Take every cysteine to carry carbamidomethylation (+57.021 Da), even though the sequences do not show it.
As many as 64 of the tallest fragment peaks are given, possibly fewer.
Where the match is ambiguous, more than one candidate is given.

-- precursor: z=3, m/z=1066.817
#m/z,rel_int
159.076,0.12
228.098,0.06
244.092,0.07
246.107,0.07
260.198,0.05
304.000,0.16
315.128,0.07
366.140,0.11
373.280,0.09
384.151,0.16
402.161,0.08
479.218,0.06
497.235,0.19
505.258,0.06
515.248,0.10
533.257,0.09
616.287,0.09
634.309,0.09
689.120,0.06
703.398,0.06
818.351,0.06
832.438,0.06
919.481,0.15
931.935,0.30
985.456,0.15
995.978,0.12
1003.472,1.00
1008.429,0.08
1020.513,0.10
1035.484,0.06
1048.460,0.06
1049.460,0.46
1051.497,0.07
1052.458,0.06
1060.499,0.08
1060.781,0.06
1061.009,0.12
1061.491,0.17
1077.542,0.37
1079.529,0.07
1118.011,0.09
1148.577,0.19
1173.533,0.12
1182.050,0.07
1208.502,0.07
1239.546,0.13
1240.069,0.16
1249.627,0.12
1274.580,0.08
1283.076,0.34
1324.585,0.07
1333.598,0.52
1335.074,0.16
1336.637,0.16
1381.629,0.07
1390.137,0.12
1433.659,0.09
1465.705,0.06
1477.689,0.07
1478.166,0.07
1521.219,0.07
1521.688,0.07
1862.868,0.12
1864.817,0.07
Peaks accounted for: 159.076: b2+ | 228.098: b3-H2O+ | 244.092: int(DQ) | 246.107: b3+ | 260.198: y2+ | 315.128: b4-H2O+ | 373.280: y3+ | 402.161: b5-H2O+ | 505.258: a6+ | 515.248: b6-H2O+ | 533.257: b6+ | 616.287: b7-H2O+ | 634.309: b7+ | 703.398: y6+ | 818.351: b9-H2O+ | 832.438: y7+ | 919.481: y8+ | 931.935: y18++ | 995.978: y19++ | 1020.513: y9+ | 1051.497: y20-H2O++ | 1052.458: b21-H2O++ | 1060.499: y20++ | 1061.009: y20++ isotope | 1077.542: y10+ | 1118.011: y21++ | 1148.577: y11+ | 1173.533: y22-NH3++ | 1182.050: y22++ | 1208.502: b12+ | 1239.546: y23++ | 1249.627: y12+ | 1274.580: y24-NH3++ | 1283.076: y24++ | 1324.585: y25-H2O++ | 1333.598: y25++ | 1336.637: y13+ | 1381.629: y26-NH3++ | 1390.137: y26++ | 1433.659: b14+ | 1465.705: y14+ | 1862.868: y18+
Possible sequences:
#1 SASSSLTSDQDEKPGQDESTAGTSEQSDILK (almost certain, 99%)
Modifications: none
Monoisotopic mass: 3197.4331 Da
Explained intensity: 59%
Bond coverage: 23 of 30
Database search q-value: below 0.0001

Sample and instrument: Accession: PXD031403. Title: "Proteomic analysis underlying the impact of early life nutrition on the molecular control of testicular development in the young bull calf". The sample is from Bos taurus. The protease used was trypsin. These are HCD spectra acquired on Q Exactive.